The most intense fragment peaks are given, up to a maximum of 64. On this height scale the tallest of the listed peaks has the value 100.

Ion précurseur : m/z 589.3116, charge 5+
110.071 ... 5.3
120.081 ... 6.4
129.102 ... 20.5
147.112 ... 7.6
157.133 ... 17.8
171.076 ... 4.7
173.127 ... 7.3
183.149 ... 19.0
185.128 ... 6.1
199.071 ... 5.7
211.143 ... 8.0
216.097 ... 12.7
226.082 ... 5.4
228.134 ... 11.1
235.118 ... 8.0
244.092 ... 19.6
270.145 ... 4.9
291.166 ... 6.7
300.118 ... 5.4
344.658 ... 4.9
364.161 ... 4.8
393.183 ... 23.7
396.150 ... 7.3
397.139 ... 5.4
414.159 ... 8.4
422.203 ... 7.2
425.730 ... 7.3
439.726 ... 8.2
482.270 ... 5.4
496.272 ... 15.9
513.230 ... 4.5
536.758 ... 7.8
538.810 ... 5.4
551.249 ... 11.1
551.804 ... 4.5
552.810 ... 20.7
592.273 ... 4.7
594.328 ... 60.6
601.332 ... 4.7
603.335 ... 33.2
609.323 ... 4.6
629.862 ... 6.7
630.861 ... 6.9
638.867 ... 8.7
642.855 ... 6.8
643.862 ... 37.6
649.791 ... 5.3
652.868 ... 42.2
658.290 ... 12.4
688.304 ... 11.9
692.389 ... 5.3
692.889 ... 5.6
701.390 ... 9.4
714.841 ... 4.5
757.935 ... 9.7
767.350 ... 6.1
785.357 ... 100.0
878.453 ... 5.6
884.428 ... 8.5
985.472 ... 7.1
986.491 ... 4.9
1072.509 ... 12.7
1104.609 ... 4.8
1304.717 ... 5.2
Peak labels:
110.071	Imm-H
129.102	y1-H2O
147.112	y1
157.133	a2
183.149	PI-CO internal
185.128	b2
211.143	PI internal
216.097	NE-CO internal
226.082	NE-H2O internal
228.134	IN internal
235.118	PH internal
244.092	NE internal
291.166	y3
344.658	y6^2
364.161	PHE internal
393.183	y7^2
422.203	y4
439.726	b8^2
496.272	b9^2
536.758	y10^2
551.249	y5
552.810	b10^2
592.273	y11-H2O^2
594.328	b11-H2O^2
603.335	b11^2
643.862	b12-H2O^2
649.791	y12-NH3^2
652.868	b12^2
658.290	y12^2
688.304	y6
692.389	b13-H2O^2
692.889	b13-NH3^2
701.390	b13^2
714.841	y13^2
757.935	b14^2
767.350	y7-H2O
785.357	y7
878.453	b8
884.428	y8
985.472	y9
1072.509	y10
1104.609	b10
1304.717	b12
Peptide call: AIKDAQNHLITVPIINESTVPHEMSGK (0.99)
Modifications: none
Molecular formula: C128H212N36O41S
Theoretical neutral mass: 2941.5331 Da
Precursor neutral mass: 2941.522 Da

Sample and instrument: Digestion was done with trypsin. Which instrument and fragmentation? Orbitrap Exploris 480 and HCD.